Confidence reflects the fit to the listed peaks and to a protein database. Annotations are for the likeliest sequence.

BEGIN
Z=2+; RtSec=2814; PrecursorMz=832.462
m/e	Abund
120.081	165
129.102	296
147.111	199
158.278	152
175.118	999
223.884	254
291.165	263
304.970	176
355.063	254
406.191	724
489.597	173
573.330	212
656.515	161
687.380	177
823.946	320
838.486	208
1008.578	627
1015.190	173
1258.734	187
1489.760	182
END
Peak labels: 147.11 (y1 +K), 291.17 (y3 +SG), 406.19 (y4 +D), 838.49 (b8), 1008.58 (b10 +LG), 573.33 (b11++ +H), 1258.73 (b12 +I), 687.38 (b13++ +D), 129.10 (y1-H2O), 823.95 (p-NH3++)
Possible sequences:
1. RVNVNVGVLGHIDSGK: 0.90
Elemental formula: C71H122N24O22
Explained intensity: 54%
Bonds covered: 6 of 15

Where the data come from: Sampled organism(s): Mus musculus. Experimental condition: material: male germ cells; fraction: fraction 5. Proteolytic enzyme: trypsin. MS2 spectra: HCD, acquired on Q Exactive HF.